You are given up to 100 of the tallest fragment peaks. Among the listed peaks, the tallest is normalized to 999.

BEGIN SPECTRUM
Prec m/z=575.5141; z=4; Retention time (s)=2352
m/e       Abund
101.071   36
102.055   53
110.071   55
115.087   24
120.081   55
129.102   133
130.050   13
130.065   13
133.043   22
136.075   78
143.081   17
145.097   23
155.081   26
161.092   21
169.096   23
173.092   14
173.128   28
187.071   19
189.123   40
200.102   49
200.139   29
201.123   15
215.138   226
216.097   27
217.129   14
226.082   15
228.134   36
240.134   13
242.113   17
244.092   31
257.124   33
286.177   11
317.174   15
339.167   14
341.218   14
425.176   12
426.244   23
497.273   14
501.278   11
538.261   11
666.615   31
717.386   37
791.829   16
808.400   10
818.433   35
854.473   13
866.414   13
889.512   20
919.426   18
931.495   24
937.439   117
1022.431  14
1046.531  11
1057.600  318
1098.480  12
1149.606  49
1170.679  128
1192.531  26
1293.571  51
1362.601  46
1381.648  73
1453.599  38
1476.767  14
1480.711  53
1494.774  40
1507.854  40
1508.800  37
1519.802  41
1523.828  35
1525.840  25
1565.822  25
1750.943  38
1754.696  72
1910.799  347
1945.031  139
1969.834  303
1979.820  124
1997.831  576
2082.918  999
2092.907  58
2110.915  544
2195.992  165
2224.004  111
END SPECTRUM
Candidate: YRC(cam)PC(cam)ERGLTC(cam)EGDRSIIG
Probability: 99%
PTMs: carbamidomethylation on C3, carbamidomethylation on C5 and carbamidomethylation on C11
Chemical formula: C92H151N31O32S3
Monoisotopic mass: 2298.0304 Da
Precursor error: -1.3 ppm
Share of listed intensity explained: 60%
Backbone bonds with an ion: 10 of 18
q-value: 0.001
Source protein: Colipase (Clps, Q9CQC2)
Position in protein: 77-95
Neutral mass: 2298.027 Da
Order not fixed by the main ion series: Y1-R7, G8-L9, G13-D14
Annotation: 189.12 = y2 | 717.39 = y7 | 1022.43 = b7 | 1192.53 = b9 | 1293.57 = b10 | 1453.60 = b11 | 791.83 = b12++ | 1754.70 = b14 | 1910.80 = b15 | 1997.83 = b16 | 666.62 = b16+++ | 2110.92 = b17 | 2224.00 = b18 | 1979.82 = b16-H2O | 2092.91 = b17-H2O | 1969.83 = a16 | 2082.92 = a17 | 2195.99 = a18 | 102.06 = immonium E | 133.04 = immonium C(cam) | 136.08 = immonium Y

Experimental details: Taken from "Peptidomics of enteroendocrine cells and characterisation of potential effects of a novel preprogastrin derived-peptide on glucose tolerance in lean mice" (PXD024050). Material from Mus musculus was analysed. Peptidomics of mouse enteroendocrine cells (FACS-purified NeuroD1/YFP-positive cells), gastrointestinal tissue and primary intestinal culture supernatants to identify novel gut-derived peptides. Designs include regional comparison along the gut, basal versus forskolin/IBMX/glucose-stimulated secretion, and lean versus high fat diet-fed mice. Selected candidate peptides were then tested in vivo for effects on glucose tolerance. The peptides were measured without protease digestion. Source instrument: Q Exactive.